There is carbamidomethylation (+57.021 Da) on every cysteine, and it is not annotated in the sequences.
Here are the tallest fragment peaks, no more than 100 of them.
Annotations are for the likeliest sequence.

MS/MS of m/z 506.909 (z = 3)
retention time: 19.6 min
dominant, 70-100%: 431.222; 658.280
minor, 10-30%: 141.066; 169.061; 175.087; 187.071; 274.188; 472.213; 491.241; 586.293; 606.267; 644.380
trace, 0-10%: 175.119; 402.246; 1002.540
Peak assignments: y7(2+) at 431.222; b6 at 658.280; internal DAER at 472.213; b2-H2O at 169.061; y5 at 606.267; b2 at 187.071; y4 at 491.241; y1 at 175.119
Best hit: ADAERDVRDMNAR
ID confidence: 0.90
Not ruled out: -
PTMs: none | Chemical formula: C58H99N23O23S | Matched intensity: 76% | Residues the ladder does not order: A1-D2, A3-D6, V7-R8, M10-A12

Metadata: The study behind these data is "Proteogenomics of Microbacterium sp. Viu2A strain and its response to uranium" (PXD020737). The biological source of the sample is Microbacterium sp. Conditions of this sample: strain: Viu2A. For digestion, trypsin was used. Instrument = Q Exactive HF.